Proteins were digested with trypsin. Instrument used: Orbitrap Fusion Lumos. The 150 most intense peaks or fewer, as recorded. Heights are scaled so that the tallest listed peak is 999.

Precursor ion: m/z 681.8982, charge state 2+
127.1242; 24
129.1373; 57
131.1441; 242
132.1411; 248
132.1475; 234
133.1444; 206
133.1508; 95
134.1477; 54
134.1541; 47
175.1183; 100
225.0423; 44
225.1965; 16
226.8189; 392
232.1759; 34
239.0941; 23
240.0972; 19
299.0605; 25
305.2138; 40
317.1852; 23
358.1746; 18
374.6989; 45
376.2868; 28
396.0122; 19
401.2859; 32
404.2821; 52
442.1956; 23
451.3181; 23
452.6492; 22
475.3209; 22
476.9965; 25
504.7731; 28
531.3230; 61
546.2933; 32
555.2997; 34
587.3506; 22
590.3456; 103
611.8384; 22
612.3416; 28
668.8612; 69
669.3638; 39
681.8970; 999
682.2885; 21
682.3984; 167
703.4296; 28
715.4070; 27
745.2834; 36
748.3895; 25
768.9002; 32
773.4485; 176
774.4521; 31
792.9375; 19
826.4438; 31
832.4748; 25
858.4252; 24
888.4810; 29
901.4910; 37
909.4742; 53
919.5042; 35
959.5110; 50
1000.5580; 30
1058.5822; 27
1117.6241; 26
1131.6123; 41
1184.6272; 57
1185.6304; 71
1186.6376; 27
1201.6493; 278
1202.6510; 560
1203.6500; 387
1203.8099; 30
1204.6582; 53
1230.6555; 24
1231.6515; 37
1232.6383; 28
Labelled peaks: 175.1183 -> y1, 531.3230 -> y5, 773.4485 -> y7, 888.4810 -> y8, 959.5110 -> y9, 404.2821 -> b1, 475.3209 -> b2, 590.3456 -> b3, 703.4296 -> b4, 832.4748 -> b5, 919.5042 -> b6, 901.4910 -> b6-H2O, 1000.5580 -> b7-H2O, 376.2868 -> a1, 681.8970 -> prec^2, 305.2138 -> intact tag, 127.1242 -> tag reporter, 129.1373 -> tag reporter, 131.1441 -> tag reporter, 132.1411 -> tag reporter, 132.1475 -> tag reporter, 133.1444 -> tag reporter, 133.1508 -> tag reporter, 134.1477 -> tag reporter, 134.1541 -> tag reporter, 682.3984 -> prec^2 M+1, 774.4521 -> y7 M+1
Possible identities: {"[TMTpro]-VADIESVVAR": "firm"}
Precursor error: -1.5 ppm
Matched intensity: 52%
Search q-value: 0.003
Residues the ladder does not order: V7-A9